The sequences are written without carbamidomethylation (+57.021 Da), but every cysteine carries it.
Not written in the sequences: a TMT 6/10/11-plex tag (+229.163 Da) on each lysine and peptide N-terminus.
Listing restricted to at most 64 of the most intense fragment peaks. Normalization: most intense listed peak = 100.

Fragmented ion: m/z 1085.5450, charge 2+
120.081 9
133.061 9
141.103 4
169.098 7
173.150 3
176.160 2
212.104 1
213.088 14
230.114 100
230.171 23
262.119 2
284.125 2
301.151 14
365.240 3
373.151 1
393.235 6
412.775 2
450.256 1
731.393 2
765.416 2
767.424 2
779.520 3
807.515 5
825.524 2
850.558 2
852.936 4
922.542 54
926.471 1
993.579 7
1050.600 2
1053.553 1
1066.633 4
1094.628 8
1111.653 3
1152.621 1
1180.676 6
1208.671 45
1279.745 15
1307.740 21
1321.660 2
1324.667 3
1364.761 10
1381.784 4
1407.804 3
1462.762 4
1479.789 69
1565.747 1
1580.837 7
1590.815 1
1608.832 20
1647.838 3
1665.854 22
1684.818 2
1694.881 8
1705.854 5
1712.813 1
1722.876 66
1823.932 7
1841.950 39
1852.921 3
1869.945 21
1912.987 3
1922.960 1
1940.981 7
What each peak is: 133.061 y1, 230.114 y2, 301.151 y3, 393.235 b1, 450.256 b2, 807.515 b3, 922.542 b4, 993.579 b5, 1094.628 b6, 1208.671 b7, 1307.740 b8, 1364.761 b9, 1479.789 b10, 1608.832 b11, 1665.854 b12, 1722.876 b13, 1869.945 b14, 1940.981 b15, 212.104 y2-H2O, 213.088 y2-NH3, 284.125 y3-NH3, 1462.762 b10-NH3, 731.393 b10-H2O^2+, 1590.815 b11-H2O, 1647.838 b12-H2O, 1705.854 b13-NH3, 852.936 b13-H2O^2+, 1852.921 b14-NH3, 926.471 b14-H2O^2+, 1922.960 b15-H2O, 365.240 a1, 779.520 a3, 1066.633 a6, 1180.676 a7, 1279.745 a8, 1580.837 a11, 1694.881 a13, 1841.950 a14, 1912.987 a15, 141.103 internal-AP-CO, 169.098 internal-AP, 262.119 internal-GGF, 120.081 immonium F, 230.171 whole tag
Proposed sequence: YGKDATNVGDEGGFAPN (99%)
Mods: only the fixed ones
Monoisotopic mass: 2169.0744 Da
Precursor error: +0.5 ppm
Explained intensity: 93%
Cleavages seen: 16 of 16
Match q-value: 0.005
Measured neutral mass: 2169.075 Da
Stretches of unproven order: none

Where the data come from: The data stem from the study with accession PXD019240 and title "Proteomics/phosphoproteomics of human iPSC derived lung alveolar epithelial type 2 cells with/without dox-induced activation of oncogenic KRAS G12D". Sample: Homo sapiens. Sample details: strain: iPSC line with NKX2-1 GFP and SFTPC tdTomato reporters; material: iPSC-derived alveolar epithelial type 2 cells; genotype: doxycycline-inducible KRAS G12D in AAVS1; extract: whole proteome; tmt mix: doxycycline vs vehicle. Digestion of the proteins employed trypsin. Analysis was carried out on Q Exactive HF-X. Note that fragments of known charge are reported as if singly charged.